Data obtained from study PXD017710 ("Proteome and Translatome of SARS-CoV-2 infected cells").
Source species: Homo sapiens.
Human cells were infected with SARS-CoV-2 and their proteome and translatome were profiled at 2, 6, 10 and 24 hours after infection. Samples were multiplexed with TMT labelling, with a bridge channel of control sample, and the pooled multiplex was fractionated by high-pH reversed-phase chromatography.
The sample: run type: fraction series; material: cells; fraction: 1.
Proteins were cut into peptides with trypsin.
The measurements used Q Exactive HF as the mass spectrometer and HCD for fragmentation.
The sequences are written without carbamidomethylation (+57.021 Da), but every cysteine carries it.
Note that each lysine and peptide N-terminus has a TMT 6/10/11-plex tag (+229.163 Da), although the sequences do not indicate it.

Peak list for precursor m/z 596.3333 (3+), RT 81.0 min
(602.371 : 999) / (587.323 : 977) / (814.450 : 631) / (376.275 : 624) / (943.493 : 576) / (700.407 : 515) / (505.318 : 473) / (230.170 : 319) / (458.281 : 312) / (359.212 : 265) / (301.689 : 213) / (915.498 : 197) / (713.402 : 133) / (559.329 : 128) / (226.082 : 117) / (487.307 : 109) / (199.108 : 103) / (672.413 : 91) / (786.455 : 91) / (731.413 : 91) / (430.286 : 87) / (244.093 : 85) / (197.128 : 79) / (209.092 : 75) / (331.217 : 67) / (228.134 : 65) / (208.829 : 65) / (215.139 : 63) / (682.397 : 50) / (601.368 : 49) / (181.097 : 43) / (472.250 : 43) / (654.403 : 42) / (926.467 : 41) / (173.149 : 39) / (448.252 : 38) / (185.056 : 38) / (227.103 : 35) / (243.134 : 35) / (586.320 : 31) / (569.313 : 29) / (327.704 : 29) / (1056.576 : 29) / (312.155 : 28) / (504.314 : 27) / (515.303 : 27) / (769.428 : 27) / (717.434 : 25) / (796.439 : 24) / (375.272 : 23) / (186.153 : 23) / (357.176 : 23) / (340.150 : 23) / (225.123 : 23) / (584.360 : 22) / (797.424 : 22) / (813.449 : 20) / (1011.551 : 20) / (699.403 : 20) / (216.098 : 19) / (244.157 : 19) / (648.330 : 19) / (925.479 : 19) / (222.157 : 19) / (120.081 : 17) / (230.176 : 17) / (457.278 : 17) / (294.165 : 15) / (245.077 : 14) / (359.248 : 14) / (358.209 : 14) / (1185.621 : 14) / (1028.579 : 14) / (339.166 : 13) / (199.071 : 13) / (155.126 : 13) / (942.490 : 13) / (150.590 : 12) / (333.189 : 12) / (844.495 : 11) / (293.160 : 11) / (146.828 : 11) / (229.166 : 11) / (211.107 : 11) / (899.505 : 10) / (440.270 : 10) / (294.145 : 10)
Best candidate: EVELNELEPEK
Confidence in the match: 99%
Other possibilities: none
Modified residues: only the fixed ones
Theoretical neutral mass: 1785.9766 Da
Precursor error: +0.8 ppm
Matched intensity: 89%
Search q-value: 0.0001
Protein match: Amino acid transporter heavy chain SLC3A2 (SLC3A2, P08195)
Location: 112-122
Organism: Homo sapiens
Measured neutral mass: 1785.978 Da
Order not shown by the fragments: none
Labelled peaks:
376.28  y1
505.32  y2
602.37  y3
301.69  y3(2+)
731.41  y4
844.50  y5
359.21  b1
458.28  b2
587.32  b3
700.41  b4
814.45  b5
943.49  b6
1056.58  b7
1185.62  b8
359.25  y1-NH3
487.31  y2-H2O
244.16  y2-H2O(2+)
584.36  y3-H2O
713.40  y4-H2O
440.27  b2-H2O
569.31  b3-H2O
682.40  b4-H2O
796.44  b5-H2O
797.42  b5-NH3
925.48  b6-H2O
926.47  b6-NH3
331.22  a1
430.29  a2
559.33  a3
672.41  a4
786.46  a5
915.50  a6
1028.58  a7
199.11  int. EP-CO
209.09  int. EP-H2O
215.14  int. EL-CO
216.10  int. NE-CO
225.12  int. EL-H2O
226.08  int. NE-H2O
227.10  int. EP
228.13  int. LN
243.13  int. EL
244.09  int. NE
339.17  int. ELN-H2O
357.18  int. ELN
230.17  intact tag